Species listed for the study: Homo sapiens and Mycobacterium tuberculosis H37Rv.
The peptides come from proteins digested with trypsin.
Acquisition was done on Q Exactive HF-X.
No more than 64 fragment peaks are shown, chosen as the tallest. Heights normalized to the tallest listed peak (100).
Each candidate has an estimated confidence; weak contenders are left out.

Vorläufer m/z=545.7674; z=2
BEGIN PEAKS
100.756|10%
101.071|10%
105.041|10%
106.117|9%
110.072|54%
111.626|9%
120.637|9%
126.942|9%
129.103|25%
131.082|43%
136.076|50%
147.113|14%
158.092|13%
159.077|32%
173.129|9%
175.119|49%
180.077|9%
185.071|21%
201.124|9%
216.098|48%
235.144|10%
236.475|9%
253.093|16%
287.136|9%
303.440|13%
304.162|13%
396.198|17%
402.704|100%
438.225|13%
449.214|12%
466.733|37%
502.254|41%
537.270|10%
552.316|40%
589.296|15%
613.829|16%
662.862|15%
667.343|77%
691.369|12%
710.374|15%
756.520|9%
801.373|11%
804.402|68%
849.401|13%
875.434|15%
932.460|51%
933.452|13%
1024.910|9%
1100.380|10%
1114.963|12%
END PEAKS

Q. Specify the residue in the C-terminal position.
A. The residue is arginine (R).

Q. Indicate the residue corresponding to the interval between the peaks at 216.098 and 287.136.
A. The separation is 71.038, consistent with alanine (A) at residue mass 71.037.

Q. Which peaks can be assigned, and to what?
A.
- y1 +R, 175.119
- y4 +TYL, 552.316
- y5 +D, 667.343
- y6 +H, 804.402
- y6^2+, 402.704
- y7 +A, 875.434
- y7^2+, 438.225
- y8 +G, 932.460
- y8^2+, 466.733
- y9^2+ +A, 502.254
- b2 +SA, 159.077
- b3 +G, 216.098
- b4 +A, 287.136
- y1-NH3, 158.092
- a2, 131.082
- internal HD, 253.093
- immonium H, 110.072
- immonium Y, 136.076

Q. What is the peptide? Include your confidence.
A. SAGAHDTYLR
Confidence: confident

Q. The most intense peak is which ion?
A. The signal at m/z 402.704 corresponds to y6^2+, namely the last 6 residues (HDTYLR), charge 2+.